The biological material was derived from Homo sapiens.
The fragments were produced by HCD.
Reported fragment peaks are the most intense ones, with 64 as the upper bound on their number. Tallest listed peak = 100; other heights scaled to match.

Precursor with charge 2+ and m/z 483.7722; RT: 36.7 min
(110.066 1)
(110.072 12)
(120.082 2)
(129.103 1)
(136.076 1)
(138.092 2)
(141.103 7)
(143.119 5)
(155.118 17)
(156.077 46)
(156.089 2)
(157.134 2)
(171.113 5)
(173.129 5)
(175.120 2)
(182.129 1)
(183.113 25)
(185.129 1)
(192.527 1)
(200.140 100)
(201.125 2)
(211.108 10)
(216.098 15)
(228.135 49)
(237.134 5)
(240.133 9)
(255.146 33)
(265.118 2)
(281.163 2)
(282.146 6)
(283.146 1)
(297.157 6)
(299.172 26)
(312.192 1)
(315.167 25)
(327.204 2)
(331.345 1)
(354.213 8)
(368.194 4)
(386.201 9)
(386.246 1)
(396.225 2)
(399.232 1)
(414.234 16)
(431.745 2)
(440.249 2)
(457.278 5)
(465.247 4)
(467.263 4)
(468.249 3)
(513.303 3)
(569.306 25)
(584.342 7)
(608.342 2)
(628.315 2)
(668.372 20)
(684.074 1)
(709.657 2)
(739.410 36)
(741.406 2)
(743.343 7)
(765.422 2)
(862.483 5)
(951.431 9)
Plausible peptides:
- NLAVSQVVH, 99%
PTMs: none
Molecular formula: C42H71N13O13
Precursor mass error: +0.4 ppm
Protein match: Alpha-1-antichymotrypsin (SERPINA3, P01011)
Taxon: Homo sapiens
Observed mass: 965.530 Da
Order not fixed by the main ion series: N1-L2, S5-Q6
Ion assignments:
156.08  y1
255.15  y2
354.21  y3
569.31  y5
668.37  y6
739.41  y7
228.14  b2
299.17  b3
237.13  y2-H2O
465.25  y4-NH3
211.11  b2-NH3
281.16  b3-H2O
282.15  b3-NH3
467.26  b5-H2O
468.25  b5-NH3
200.14  a2
143.12  int. AV-CO
157.13  int. LA-CO
171.11  int. AV
185.13  int. LA
216.10  int. SQ
297.16  int. VSQ-H2O
315.17  int. VSQ
327.20  int. QVV
386.20  int. AVSQ
414.23  int. VSQV
110.07  imm H